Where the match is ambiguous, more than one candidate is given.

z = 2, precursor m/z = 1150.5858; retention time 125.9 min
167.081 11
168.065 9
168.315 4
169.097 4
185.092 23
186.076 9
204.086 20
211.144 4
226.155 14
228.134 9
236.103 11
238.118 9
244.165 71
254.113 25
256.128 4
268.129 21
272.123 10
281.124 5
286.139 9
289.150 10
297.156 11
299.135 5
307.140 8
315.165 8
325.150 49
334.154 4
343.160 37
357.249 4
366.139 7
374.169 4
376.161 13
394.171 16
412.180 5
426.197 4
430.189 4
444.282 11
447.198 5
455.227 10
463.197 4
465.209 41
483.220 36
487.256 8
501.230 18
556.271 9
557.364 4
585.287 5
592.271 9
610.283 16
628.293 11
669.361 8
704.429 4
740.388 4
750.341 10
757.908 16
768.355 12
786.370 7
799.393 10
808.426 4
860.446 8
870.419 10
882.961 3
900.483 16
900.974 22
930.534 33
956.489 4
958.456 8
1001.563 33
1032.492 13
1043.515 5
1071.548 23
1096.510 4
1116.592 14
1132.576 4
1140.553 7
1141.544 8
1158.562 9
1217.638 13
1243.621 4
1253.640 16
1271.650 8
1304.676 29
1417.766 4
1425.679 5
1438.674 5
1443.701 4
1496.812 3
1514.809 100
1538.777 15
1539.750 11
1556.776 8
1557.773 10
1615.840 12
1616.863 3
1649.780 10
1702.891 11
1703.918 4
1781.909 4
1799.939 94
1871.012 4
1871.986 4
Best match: SAPSSAPSTPLSTDAPEFLSIPK
Reliability: 0.99
Could also be: none
Mods: none | Matched intensity: 63%
Peaks accounted for: int(PS-H2O) = 167.081, int(AP) = 169.097, int(PS) = 185.092, int(PL) = 211.144, y2-H2O = 226.155, a3 = 228.134, b3-H2O = 238.118, y2 = 244.165, int(PSS-H2O) = 254.113, b3 = 256.128, int(PST-H2O) = 268.129, int(PSS) = 272.123, int(PST) = 286.139, a4 = 315.165, b4-H2O = 325.150, b4 = 343.160, y3 = 357.249, int(PEF) = 374.169, b5-H2O = 412.180, b5 = 430.189, y4 = 444.282, b6-H2O = 483.220, int(PEFL) = 487.256, b6 = 501.230, y5 = 557.364, int(PLSTDA) = 585.287, y6 = 704.429, y14++ = 757.908, b9-H2O = 768.355, b9 = 786.370, y15++ = 808.426, y17++ = 900.483, y8 = 930.534, y9 = 1001.563, y21++ = 1071.548, y10 = 1116.592, y11 = 1217.638, y12 = 1304.676, y13 = 1417.766, y14-H2O = 1496.812, y14 = 1514.809, y15 = 1615.840, y16 = 1702.891, y17-H2O = 1781.909, y17 = 1799.939

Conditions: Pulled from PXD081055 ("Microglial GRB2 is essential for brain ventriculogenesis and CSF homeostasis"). The biological source of the sample is Mus musculus. The sample: material: whole brain; genotype: wild type (Grb2 fl/fl control). enzyme=trypsin. Tandem mass spectra were obtained on Q Exactive Plus by means of HCD fragmentation.